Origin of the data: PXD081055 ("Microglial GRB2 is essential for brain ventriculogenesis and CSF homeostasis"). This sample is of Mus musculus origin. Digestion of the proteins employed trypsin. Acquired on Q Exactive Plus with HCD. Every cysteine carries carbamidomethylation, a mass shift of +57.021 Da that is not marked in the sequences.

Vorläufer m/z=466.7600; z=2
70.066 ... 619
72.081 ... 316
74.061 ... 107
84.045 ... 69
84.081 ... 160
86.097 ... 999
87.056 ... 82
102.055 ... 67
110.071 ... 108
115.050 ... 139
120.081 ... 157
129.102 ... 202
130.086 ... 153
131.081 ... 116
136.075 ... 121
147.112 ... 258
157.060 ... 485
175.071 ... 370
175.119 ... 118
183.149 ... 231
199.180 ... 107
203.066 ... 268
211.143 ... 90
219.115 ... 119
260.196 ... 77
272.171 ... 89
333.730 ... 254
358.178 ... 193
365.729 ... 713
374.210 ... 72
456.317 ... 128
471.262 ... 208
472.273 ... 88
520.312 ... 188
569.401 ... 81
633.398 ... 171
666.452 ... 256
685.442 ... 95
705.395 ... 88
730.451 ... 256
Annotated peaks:
147.11 y1 +K
260.20 y2 +L
520.31 y4 +M(ox)L
633.40 y5 +I
730.45 y6 +P
365.73 y6++
203.07 b2 +SD
129.10 y1-H2O
130.09 y1-NH3
456.32 y4-CH4SO
569.40 y5-CH4SO
666.45 y6-CH4SO
333.73 y6-CH4SO++
175.07 a2
183.15 int. PI-CO
211.14 int. PI
358.18 int. PIM(ox)
374.21 int. IM(ox)L
471.26 int. PIM(ox)L
70.07 imm(P)
84.08 imm(K-NH3)
86.10 imm(L/I)
Best match: SDPIM(ox)LLK
Probability correct: 0.99
Other candidates: -
Calculated monoisotopic mass: 931.5049 Da; Precursor mass error: +0.6 ppm; Intensity explained: 71%; From protein: Pyruvate dehydrogenase E1 component subunit alpha, somatic form, mitochondrial (Pdha1, P35486); Organism: Mus musculus; Observed mass: 931.505 Da; Order not fixed by the main ion series: S1-D2, M5-L6